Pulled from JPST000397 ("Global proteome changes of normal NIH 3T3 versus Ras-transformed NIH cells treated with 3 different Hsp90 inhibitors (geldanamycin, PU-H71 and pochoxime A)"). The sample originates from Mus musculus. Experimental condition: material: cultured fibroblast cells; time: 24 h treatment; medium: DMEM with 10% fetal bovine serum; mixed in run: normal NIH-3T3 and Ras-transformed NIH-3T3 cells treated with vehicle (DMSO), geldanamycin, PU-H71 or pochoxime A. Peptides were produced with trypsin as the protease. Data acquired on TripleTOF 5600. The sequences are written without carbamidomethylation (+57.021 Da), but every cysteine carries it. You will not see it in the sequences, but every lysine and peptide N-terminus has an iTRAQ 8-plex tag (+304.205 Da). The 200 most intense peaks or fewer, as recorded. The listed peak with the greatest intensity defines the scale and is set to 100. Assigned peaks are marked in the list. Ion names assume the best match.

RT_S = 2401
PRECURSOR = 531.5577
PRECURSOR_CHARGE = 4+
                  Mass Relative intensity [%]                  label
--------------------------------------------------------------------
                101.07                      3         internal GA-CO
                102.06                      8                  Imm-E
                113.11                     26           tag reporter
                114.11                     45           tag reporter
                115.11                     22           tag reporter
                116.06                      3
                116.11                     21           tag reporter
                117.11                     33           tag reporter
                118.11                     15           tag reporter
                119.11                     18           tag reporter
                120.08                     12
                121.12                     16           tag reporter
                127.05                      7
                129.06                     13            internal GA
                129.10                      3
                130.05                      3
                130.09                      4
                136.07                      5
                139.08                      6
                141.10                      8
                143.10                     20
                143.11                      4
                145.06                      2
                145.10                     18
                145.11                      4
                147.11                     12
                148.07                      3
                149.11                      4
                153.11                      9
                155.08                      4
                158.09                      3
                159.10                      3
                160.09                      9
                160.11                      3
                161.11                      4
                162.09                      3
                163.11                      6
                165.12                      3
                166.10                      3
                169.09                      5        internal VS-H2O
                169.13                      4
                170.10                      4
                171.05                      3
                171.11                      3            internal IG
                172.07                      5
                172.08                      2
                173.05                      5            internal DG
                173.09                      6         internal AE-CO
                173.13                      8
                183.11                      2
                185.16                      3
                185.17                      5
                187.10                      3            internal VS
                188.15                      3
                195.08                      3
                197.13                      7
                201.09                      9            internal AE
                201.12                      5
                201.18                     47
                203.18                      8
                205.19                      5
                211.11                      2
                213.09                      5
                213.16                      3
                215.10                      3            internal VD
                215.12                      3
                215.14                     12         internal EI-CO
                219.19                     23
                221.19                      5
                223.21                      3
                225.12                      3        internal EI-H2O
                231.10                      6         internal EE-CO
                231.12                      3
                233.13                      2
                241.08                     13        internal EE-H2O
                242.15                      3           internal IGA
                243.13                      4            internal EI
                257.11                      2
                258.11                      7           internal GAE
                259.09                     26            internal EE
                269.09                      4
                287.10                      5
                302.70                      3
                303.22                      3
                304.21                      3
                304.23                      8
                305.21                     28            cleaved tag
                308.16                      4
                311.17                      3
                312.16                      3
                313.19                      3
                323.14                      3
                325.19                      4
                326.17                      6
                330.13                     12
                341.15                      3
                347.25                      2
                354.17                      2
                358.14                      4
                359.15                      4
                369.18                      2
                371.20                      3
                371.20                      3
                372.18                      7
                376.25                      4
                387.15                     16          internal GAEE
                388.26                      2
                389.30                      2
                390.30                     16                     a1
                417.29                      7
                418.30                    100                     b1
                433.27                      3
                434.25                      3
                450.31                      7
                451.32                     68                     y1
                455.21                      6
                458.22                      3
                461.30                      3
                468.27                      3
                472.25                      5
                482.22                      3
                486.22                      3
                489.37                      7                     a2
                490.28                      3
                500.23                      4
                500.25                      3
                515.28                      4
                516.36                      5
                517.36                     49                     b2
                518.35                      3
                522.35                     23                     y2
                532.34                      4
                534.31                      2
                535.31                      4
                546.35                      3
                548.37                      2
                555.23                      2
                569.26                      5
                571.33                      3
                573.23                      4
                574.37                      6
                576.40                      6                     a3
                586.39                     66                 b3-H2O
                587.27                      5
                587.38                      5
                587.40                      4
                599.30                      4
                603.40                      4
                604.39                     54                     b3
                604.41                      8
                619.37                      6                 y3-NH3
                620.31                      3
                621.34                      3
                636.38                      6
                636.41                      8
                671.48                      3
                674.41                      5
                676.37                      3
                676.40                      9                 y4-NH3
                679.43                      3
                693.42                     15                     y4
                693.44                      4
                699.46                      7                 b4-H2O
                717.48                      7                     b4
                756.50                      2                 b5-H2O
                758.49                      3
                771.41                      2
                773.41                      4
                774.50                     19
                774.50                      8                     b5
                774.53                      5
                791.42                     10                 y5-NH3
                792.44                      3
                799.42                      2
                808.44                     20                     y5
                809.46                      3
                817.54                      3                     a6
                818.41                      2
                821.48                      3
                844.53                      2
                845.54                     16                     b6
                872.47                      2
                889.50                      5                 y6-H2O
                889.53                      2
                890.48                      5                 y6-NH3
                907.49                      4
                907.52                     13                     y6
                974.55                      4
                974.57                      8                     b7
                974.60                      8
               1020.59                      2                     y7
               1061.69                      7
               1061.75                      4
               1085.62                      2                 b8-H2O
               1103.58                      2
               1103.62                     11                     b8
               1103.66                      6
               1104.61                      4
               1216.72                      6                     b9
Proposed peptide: LVSIGAEEIVDGNAK
Match probability: 99%
Next best: none close
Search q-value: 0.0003; Protein: Alpha-actinin-4 (Actn4, P57780); Protein positions: 127-141; Measured neutral mass: 2122.202 Da; Order taken from the database: G12-N13